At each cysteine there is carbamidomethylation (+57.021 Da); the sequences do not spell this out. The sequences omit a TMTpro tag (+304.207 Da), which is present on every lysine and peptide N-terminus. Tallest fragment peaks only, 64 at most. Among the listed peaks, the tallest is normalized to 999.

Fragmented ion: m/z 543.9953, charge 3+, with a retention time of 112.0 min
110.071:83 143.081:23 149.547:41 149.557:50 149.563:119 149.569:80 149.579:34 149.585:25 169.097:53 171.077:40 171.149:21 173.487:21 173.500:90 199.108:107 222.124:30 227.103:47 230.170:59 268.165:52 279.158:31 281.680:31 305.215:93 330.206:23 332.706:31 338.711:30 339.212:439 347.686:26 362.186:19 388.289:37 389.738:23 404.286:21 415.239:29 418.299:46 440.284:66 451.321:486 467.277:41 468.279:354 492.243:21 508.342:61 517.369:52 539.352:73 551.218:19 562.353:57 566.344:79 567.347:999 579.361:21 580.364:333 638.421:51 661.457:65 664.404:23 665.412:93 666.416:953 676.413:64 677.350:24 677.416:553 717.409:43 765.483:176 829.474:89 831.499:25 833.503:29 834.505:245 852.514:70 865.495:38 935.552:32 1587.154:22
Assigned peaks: 451.32 is y1 | 580.36 is y2 | 677.42 is y3 | 339.21 is y3^2+ | 389.74 is y4^2+ | 865.50 is y5 | 468.28 is b1 | 567.35 is b2 | 666.42 is b3 | 765.48 is b4 | 852.51 is b5 | 562.35 is y2-H2O | 281.68 is y2-H2O^2+ | 330.21 is y3-H2O^2+ | 834.51 is b5-H2O | 935.55 is b6-H2O | 440.28 is a1 | 539.35 is a2 | 638.42 is a3 | 199.11 is internal TP | 227.10 is internal PE | 305.22 is tag ion
Top hit: YVVVSTPEK
Match confidence: firm
Formula: C63[13C]14H126N12[15N]4O21; Calculated monoisotopic mass: 1628.9635 Da; Mass error: +0.4 ppm; Bond coverage: 8 of 8; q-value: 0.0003; Protein's organism: Mus musculus; Precursor neutral mass: 1628.964 Da; Stretches of unproven order: none

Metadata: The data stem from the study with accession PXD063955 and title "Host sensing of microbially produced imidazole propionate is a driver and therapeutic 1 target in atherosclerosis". The biological material was derived from Mus musculus. The protein sample was treated with trypsin for digestion. The instrument in this experiment was Orbitrap Fusion; ions were fragmented by HCD.